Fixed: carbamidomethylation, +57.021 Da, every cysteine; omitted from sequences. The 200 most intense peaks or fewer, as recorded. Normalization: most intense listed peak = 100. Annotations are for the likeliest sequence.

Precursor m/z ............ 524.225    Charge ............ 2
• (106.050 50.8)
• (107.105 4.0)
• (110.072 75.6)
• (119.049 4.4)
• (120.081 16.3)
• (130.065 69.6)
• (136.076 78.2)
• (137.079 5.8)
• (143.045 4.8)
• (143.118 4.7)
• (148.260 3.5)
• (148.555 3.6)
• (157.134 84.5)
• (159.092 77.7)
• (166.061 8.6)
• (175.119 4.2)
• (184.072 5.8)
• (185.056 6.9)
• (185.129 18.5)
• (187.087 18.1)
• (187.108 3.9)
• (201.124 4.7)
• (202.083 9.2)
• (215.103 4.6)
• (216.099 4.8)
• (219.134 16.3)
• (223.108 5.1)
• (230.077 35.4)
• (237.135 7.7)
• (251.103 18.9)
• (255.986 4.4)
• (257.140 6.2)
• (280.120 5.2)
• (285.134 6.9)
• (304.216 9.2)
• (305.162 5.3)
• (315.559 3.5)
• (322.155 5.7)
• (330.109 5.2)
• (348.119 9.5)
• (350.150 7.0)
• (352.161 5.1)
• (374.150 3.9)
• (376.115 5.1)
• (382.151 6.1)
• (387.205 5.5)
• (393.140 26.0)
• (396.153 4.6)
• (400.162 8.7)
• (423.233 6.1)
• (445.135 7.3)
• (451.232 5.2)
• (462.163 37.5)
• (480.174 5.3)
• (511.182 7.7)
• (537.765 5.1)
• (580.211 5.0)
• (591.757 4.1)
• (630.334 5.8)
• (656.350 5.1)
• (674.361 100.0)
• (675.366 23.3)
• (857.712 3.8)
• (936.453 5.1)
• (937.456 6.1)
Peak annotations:
y1 106.050
Imm-Y 136.076
Imm-Y 13C 137.079
Imm-W 159.092
y2-H2O 201.124
a2 202.083
y2 219.134
b2 230.077
b3-NH3 376.115
y3-H2O 387.205
b3 393.140
b4-H2O 462.163
b4 480.174
Leading candidate: NDYSYWLS
Probability: 98%
Modified residues: none; Elemental formula: C49H62N10O16; Bonds covered: 5 of 7; Neutral mass: 1046.435 Da; Peptide ends: one end was not made by the enzyme; Order not fixed by the main ion series: N1-D2, Y5-W6

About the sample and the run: This one is from Homo sapiens. The protease here was trypsin. Spectra were recorded on Q Exactive HF using HCD fragmentation.